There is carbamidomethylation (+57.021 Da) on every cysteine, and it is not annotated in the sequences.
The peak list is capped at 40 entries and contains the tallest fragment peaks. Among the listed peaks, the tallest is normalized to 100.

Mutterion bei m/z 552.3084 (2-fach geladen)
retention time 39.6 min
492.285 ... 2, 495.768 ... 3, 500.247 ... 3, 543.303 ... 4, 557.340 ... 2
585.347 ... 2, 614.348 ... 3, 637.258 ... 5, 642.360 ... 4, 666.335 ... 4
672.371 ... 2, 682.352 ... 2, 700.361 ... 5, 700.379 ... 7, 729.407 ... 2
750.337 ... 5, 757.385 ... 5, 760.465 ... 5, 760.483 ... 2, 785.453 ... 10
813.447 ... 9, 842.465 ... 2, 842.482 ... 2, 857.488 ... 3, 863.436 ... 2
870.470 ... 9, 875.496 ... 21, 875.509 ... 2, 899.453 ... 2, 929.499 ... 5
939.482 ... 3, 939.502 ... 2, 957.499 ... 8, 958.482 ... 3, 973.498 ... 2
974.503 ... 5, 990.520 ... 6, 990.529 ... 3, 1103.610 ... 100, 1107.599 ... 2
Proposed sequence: IDDRISLGSK
Match probability: 99%
Modifications: none | Calculated mass: 1102.5982 Da | Backbone bonds with an ion: 8 of 9 | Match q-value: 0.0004 | Observed mass: 1102.602 Da | Peptide ends: one end was not made by the enzyme
Ion assignments: 495.768: y9^2, 500.247: b4, 543.303: precursor-H2O^2, 672.371: a6, 682.352: b6-H2O, 700.361: b6, 760.465: y7, 785.453: a7, 813.447: b7, 857.488: y8-H2O, 870.470: b8, 875.496: y8, 939.482: b9-H2O, 957.499: b9, 973.498: y9-NH3, 990.520: y9, 1103.610: precursor

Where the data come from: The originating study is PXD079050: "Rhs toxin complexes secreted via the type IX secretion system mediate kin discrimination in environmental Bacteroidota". Organism: Chryseobacterium nematophagum. The peptides result from digestion with trypsin. MS used: timsTOF HT.